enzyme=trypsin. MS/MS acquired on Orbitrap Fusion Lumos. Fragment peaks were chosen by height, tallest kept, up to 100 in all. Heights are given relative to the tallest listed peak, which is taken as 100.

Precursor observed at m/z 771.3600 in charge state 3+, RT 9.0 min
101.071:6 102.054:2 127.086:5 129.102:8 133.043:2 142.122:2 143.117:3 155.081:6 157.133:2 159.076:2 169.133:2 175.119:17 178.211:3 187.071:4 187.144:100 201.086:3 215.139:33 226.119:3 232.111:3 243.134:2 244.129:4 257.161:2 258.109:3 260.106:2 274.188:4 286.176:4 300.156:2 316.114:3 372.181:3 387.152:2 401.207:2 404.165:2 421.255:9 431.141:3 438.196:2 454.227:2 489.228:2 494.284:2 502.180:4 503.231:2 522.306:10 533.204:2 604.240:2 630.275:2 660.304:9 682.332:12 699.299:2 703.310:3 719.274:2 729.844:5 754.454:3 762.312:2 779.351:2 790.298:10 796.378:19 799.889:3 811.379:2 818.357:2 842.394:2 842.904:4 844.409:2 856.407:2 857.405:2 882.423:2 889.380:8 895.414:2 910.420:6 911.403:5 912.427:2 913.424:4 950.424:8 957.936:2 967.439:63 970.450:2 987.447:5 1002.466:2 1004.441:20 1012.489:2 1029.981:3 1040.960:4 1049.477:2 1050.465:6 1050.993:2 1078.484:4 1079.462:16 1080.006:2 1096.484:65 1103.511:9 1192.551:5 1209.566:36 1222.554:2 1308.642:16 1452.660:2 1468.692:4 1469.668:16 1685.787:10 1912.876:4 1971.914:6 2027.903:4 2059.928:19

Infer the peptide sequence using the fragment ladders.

The precursor sits at m/z 771.3600 with charge 3+, so the neutral mass is 2311.058 Da.

The y series goes from the C-terminus, and its starting value is water plus a proton (19.018):
y1 175.119: +156.101 = R
y2 274.188: +99.069 = V
y3 421.255: +147.067 = F
y4 522.306: +101.051 = T
y5 682.332: +160.026 = C(+57.02)
y6 796.378: +114.046 = N
y7 910.420: +114.042 = N
y8 967.439: +57.019 = G
y9 1096.484: +129.045 = E
y10 1209.566: +113.082 = L/I
y11 1308.642: +99.076 = V
y12 1468.692: +160.050 = C(+57.02)
Remainder from the last y ion to MH+: 843.37 = an unresolved gap

Take a proton (1.007) as the start and read the b series from the N-terminus:
b2 215.139: +214.132 = possibly L/I + T (order not shown)
b3 286.176: +71.037 = A
b4 401.207: +115.031 = D
b? 844.409: +443.202 = an unresolved gap
b? 1004.441: +160.032 = C(+57.02)
b? 1103.511: +99.070 = V

So far the sequence reads <gap 214.132>AD<gap 443.202>C[+57.0215]VLEGNNC[+57.0215]TFVR, with masses in place of the unread parts. Read L as L or I.

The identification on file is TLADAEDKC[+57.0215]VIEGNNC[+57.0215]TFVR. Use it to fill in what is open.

Gap 214.132 -> TL (214.132)
Gap 443.202 -> AEDK (443.202)
Total: 2311.057 Da calculated, 2311.058 Da from the precursor.

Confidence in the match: 99%
Assignments: 187.144 -> a2, 1096.484 -> y9, 967.439 -> y8, 1209.566 -> y10, 215.139 -> b2, 1004.441 -> b9, 796.378 -> y6, 175.119 -> y1, 1308.642 -> y11, 1079.462 -> y9-NH3, 682.332 -> y5, 522.306 -> y4, 421.255 -> y3, 1103.511 -> b10, 950.424 -> y8-NH3, 910.420 -> y7, 1192.551 -> y10-NH3, 1468.692 -> y12, 244.129 -> int DK, 274.188 -> y2, 187.071 -> int AD, 1040.960 -> y18-NH3++, 1078.484 -> y9-H2O, 286.176 -> b3, 316.114 -> int DAE, 258.109 -> int ADA, 201.086 -> int AE, 232.111 -> int C[+57.0215]V-CO, 431.141 -> int DAED, 133.043 -> C(cam) immonium, 844.409 -> b8, 260.106 -> int C[+57.0215]V, 401.207 -> b4, 779.351 -> y6-NH3, 503.231 -> int DKC[+57.0215]V, 387.152 -> int ADAE, 243.134 -> int IE, 1049.477 -> y18++, 533.204 -> int EDKC[+57.0215], 856.407 -> y14++, 257.161 -> y2-NH3, 454.227 -> b5-H2O, 300.156 -> int LAD, 159.076 -> int AD-CO, 102.054 -> E immonium